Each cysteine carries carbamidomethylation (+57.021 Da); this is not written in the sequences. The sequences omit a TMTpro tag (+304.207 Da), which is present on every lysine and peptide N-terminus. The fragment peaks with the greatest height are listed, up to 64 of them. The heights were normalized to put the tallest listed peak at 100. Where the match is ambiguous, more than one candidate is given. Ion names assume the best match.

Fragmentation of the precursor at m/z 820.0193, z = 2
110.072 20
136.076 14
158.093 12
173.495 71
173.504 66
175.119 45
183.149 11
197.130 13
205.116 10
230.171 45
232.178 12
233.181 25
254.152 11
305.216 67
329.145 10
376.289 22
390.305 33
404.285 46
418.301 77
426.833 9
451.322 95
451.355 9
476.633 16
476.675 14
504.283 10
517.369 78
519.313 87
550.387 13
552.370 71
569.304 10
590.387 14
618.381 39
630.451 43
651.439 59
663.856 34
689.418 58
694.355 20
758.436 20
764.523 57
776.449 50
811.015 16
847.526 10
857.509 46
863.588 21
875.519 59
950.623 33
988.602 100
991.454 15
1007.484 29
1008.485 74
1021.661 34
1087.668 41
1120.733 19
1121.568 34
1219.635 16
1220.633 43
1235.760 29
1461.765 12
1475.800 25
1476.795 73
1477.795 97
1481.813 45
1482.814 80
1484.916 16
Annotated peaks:
* 451.322 = y1+
* 552.370 = y2+
* 651.439 = y3+
* 764.523 = y4+
* 863.588 = y5+
* 950.623 = y6+
* 1021.661 = y7+
* 1120.733 = y8+
* 1235.760 = y9+
* 404.285 = b1+
* 519.313 = b2+
* 618.381 = b3+
* 689.418 = b4+
* 776.449 = b5+
* 875.519 = b6+
* 988.602 = b7+
* 1087.668 = b8+
* 758.436 = b5-H2O+
* 857.509 = b6-H2O+
* 376.289 = a1+
* 590.387 = a3+
* 847.526 = a6+
* 811.015 = parent-H2O++
* 305.216 = cleaved tag
Interpretation: VDVASVIVTK
Assignment confidence: almost certain
Cleavages seen: 9 of 9; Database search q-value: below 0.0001

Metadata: Derived from Mus musculus. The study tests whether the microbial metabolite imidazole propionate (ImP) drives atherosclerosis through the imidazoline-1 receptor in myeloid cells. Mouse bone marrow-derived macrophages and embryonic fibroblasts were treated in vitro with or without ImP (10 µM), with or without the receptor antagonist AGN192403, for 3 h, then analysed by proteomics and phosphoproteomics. Digested with trypsin. Setup: Orbitrap Fusion, HCD.